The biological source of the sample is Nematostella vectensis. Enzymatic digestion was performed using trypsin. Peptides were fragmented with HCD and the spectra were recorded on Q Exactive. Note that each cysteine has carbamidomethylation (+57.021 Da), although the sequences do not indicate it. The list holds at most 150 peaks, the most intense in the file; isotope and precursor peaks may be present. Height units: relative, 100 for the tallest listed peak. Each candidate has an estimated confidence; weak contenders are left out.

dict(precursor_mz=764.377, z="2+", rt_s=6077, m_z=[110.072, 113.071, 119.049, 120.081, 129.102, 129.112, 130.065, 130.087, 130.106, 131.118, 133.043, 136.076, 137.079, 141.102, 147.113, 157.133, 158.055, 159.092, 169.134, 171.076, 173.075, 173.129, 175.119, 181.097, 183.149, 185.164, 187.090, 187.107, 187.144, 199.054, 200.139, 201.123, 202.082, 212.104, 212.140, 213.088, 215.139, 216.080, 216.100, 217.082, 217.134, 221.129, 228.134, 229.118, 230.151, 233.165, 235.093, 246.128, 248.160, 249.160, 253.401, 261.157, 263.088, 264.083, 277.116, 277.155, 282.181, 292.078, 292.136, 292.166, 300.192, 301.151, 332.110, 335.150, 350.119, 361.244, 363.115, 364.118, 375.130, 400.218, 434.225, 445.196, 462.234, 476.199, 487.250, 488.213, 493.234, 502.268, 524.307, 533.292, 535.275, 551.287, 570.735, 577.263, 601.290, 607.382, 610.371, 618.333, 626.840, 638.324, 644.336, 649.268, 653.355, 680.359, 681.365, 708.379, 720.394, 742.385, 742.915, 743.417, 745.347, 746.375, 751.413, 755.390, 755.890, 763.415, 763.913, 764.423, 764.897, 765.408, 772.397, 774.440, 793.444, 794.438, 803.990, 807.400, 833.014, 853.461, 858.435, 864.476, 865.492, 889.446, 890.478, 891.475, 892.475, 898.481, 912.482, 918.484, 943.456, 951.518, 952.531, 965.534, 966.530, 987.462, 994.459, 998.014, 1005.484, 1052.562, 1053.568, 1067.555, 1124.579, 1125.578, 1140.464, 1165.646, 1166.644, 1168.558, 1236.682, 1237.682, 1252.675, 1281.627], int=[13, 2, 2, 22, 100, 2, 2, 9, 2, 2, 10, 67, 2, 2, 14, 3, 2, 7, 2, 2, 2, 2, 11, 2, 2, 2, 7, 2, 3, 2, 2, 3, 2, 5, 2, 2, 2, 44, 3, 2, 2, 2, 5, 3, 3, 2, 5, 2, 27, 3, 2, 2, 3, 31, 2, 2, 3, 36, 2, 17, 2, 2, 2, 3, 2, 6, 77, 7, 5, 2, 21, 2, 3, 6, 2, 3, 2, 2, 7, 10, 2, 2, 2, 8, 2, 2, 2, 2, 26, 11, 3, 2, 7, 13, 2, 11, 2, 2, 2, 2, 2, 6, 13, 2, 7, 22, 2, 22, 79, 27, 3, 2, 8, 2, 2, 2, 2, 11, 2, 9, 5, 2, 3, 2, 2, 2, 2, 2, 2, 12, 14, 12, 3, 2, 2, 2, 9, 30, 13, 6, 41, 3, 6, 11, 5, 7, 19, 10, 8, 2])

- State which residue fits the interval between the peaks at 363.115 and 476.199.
  Peak-to-peak difference 113.084; matches leucine or isoleucine (L/I), residue mass 113.084.

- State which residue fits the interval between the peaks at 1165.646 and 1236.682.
  Taking the difference yields 71.036, in agreement with alanine (A), residue mass 71.037.

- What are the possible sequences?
  CMALSTAIFVGETK
Confidence: very likely, 90%
Other contenders: nothing close

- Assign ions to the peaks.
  [(147.113, "y1"), (248.160, "y2"), (434.225, "y4"), (533.292, "y5"), (680.359, "y6"), (793.444, "y7"), (864.476, "y8"), (965.534, "y9"), (1052.562, "y10"), (1165.646, "y11"), (1236.682, "y12"), (292.078, "b2"), (363.115, "b3"), (476.199, "b4"), (129.102, "y1-H2O"), (130.087, "y1-NH3"), (230.151, "y2-H2O"), (133.043, "a1"), (264.083, "a2"), (120.081, "imm(F)"), (364.118, "b3 M+1"), (681.365, "y6 M+1"), (966.530, "y9 M+1"), (1053.568, "y10 M+1"), (1166.644, "y11 M+1"), (1237.682, "y12 M+1")]

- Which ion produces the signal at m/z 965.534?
  What appears at m/z 965.534 is y9, namely the last 9 residues (TAIFVGETK), charge 1+.